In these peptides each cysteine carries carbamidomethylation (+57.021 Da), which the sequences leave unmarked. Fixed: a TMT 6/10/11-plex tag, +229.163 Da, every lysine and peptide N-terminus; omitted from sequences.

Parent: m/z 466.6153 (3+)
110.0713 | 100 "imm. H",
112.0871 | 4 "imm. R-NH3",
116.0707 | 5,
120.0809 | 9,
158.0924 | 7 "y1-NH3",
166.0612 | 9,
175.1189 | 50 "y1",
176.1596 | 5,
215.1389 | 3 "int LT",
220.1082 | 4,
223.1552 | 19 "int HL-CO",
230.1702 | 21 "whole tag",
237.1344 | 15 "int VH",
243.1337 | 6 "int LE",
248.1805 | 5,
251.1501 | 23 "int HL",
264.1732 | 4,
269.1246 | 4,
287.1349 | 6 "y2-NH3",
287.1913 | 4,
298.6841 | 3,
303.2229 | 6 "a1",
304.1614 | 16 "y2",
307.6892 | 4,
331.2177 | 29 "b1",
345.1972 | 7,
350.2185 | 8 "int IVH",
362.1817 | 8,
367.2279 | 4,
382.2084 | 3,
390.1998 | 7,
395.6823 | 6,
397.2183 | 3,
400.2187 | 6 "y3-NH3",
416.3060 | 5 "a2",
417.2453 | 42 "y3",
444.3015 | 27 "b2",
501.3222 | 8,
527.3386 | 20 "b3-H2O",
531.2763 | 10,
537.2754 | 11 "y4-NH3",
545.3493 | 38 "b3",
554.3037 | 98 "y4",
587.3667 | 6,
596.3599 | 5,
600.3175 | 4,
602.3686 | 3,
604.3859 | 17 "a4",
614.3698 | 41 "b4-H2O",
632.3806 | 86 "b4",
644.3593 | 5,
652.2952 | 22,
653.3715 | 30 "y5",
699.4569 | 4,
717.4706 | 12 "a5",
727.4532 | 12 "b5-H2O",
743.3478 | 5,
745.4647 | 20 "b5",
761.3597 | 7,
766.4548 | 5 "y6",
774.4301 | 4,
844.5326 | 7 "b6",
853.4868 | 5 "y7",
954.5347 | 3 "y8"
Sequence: TLTSIVHLER (confidence 99%)
PTMs: only the fixed ones
Chemical formula: C59[13C]4H109N16[15N]O18
Monoisotopic mass: 1396.8241 Da
Precursor error: -0.0 ppm
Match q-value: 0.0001
Species: Homo sapiens
Precursor neutral mass: 1396.824 Da
Residues whose order the peaks leave open: none

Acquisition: This one is from Homo sapiens. Sample conditions: material: secretome (cell culture supernatant). The enzyme used for digestion was trypsin. Instrument used: Q Exactive.